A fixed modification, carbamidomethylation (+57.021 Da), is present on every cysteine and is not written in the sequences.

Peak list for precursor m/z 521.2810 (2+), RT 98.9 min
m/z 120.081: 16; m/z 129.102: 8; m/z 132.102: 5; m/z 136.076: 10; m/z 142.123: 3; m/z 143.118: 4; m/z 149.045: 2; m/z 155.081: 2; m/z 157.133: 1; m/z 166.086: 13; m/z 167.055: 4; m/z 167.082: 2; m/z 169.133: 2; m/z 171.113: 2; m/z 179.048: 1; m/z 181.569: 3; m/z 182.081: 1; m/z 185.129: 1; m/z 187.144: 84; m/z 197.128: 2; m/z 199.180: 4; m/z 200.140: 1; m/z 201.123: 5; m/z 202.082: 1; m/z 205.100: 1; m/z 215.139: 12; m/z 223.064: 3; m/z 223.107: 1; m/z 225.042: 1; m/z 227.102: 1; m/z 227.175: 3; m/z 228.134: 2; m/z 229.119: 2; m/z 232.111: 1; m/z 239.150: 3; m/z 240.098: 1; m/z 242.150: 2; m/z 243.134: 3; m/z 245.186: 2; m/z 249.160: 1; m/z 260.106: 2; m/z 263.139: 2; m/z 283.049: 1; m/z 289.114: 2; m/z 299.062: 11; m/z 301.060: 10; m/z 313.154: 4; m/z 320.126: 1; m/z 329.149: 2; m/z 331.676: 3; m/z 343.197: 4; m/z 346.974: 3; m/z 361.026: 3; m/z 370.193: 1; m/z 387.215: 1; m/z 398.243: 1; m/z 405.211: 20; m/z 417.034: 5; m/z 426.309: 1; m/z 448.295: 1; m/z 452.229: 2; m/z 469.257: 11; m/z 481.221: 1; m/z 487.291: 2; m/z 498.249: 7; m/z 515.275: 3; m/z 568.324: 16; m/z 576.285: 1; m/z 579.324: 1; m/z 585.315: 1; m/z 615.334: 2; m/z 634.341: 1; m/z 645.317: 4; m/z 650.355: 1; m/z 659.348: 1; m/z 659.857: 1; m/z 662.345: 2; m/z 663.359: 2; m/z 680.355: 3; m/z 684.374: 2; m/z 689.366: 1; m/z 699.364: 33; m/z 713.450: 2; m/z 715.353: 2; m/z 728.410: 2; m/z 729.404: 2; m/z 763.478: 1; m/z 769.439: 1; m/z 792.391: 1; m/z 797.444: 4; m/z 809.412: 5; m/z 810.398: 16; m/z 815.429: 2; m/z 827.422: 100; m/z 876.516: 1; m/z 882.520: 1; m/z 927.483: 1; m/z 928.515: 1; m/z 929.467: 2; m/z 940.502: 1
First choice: TIQMVRFF
Estimated confidence: very high
Molecular formula: C49H76N12O11S
Precursor error: -0.3 ppm
Intensity explained: 60%
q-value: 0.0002
Taxon: Homo sapiens
Observed mass: 1040.547 Da
Stretches of unproven order: none
Interpreted peaks: 120.081 -> imm F, 166.086 -> y1, 187.144 -> a2, 197.128 -> b2-H2O, 215.139 -> b2, 232.111 -> int. QM-CO, 242.150 -> int. IQ, 260.106 -> int. QM, 313.154 -> y2, 343.197 -> b3, 387.215 -> int. MVR, 452.229 -> y3-NH3, 469.257 -> y3, 515.275 -> int. QMVR, 568.324 -> y4, 699.364 -> y5, 729.404 -> b6, 810.398 -> y6-NH3, 827.422 -> y6, 940.502 -> y7

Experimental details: organism=Homo sapiens. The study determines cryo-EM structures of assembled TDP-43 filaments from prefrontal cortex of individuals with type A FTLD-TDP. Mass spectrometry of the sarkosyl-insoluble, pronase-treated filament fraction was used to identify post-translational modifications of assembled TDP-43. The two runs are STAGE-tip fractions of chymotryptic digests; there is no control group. The peptides come from proteins digested with chymotrypsin. Acquisition details: instrument Orbitrap Eclipse, fragmentation HCD.